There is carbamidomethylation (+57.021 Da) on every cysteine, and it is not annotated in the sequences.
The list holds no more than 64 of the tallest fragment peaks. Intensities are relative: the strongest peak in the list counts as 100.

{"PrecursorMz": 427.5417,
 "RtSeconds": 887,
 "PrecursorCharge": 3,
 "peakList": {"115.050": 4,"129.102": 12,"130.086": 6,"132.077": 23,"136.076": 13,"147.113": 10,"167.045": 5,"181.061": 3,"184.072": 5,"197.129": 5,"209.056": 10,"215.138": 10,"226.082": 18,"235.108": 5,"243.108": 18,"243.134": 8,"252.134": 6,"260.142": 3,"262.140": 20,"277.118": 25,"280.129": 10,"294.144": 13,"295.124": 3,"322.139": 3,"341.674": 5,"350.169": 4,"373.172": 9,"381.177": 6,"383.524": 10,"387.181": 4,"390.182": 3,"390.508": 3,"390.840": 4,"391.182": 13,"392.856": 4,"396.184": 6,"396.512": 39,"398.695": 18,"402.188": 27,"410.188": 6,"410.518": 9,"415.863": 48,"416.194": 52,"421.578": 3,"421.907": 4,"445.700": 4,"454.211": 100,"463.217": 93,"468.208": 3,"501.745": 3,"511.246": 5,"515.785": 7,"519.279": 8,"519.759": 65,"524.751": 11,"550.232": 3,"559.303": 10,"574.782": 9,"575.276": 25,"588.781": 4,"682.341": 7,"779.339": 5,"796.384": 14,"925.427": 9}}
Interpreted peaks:
147.113 y1+
262.140 y2+
391.182 y3+
519.279 y4+
260.142 y4++
682.341 y5+
341.674 y5++
796.384 y6+
398.695 y6++
925.427 y7+
463.217 y7++
519.759 y8++
243.108 b2+
129.102 y1-H2O+
130.086 y1-NH3+
373.172 y3-H2O+
390.182 y6-NH3++
454.211 y7-H2O++
511.246 y8-NH3++
574.782 y9-H2O++
575.276 y9-NH3++
226.082 b2-NH3+
468.208 b4-NH3+
215.138 internal IE-CO
243.134 internal IE
136.076 Y immonium
First choice: NQIENYKEDK [99%]
PTMs: none
Theoretical neutral mass: 1279.6044 Da
Mass error: -0.9 ppm
Matched intensity: 56%
Backbone bonds with an ion: 8 of 9
Order taken from the database: N1-Q2

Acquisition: Conditions of this sample: run type: standard. Method used for fragmentation: HCD. Sample: chemically synthesised peptides.